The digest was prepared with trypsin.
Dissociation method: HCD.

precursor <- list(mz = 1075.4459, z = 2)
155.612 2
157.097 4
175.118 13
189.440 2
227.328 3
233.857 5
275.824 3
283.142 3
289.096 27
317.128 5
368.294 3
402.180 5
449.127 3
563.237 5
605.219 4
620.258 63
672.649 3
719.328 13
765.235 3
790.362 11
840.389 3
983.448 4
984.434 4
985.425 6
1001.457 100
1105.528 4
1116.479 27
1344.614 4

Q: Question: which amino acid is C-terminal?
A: Arginine, written R.

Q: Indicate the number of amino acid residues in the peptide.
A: 18 residues long.

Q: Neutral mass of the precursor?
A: That works out to 2148.877 Da: (m/z − 1.00728) × 2.

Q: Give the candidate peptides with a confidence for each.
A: [+43.0058]-LC[+57.0215]QC[+57.0215]SDNIDPNAVGNC[+57.0215]NR [99%]

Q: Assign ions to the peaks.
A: 157.097 b1 | 175.118 y1 | 283.142 internal PNA | 289.096 internal C[+57.0215]Q | 317.128 b2 | 449.127 internal C[+57.0215]QC[+57.0215] | 563.237 y4 | 605.219 b4 | 620.258 y5 | 719.328 y6 | 790.362 y7 | 984.434 y9-NH3 | 1001.457 y9 | 1116.479 y10

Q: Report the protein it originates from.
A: Laminin subunit gamma-1 (LAMC1, P11047), residues 827 to 844.